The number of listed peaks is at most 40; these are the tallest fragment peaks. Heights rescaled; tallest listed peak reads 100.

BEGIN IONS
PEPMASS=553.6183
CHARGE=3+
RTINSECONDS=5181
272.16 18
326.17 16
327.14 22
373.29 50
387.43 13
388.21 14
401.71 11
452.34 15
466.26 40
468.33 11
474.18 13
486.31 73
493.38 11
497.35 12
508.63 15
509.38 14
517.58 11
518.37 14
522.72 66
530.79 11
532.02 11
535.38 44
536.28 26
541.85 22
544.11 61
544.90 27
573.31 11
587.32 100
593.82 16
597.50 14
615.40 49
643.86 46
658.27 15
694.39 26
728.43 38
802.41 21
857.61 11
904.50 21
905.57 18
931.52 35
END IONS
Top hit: [Carbamidomethyl]-IKDDC[Carbamidomethyl]IELELTPR
Confidence: uncertain, 45%
Other possibilities: IKD[Carbamidomethyl]DC[Carbamidomethyl]IELELTPR [outside chance, 5%]; IKDD[Carbamidomethyl]C[Carbamidomethyl]IELELTPR [outside chance, 5%]; IK[Carbamidomethyl]DDC[Carbamidomethyl]IELELTPR [outside chance, 5%]
Localization is not certain.
Neutral mass: 1657.833 Da
Identified fragments (first sequence):
y2	272.16
y3	373.29
y4	486.31
y5	615.40
y6	728.43
y7	857.61
b6	802.41
b6++	401.71
b7	931.52
b7++	466.26
b8++	522.72
b9++	587.32
b10++	643.86
b11++	694.39
y4-H2O	468.33

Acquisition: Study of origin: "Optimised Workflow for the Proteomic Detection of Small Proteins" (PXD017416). Sample source (organism): Bacillus subtilis subsp. subtilis str. 168. Conditions of this sample: strain: 168 trp+; material: cells; extract: trypsin digest; method: LTQ Orbitrap Elite, CID. Cleavage enzyme: trypsin. Fragmentation type: CID. Expect fragment mass errors of up to 0.5 m/z.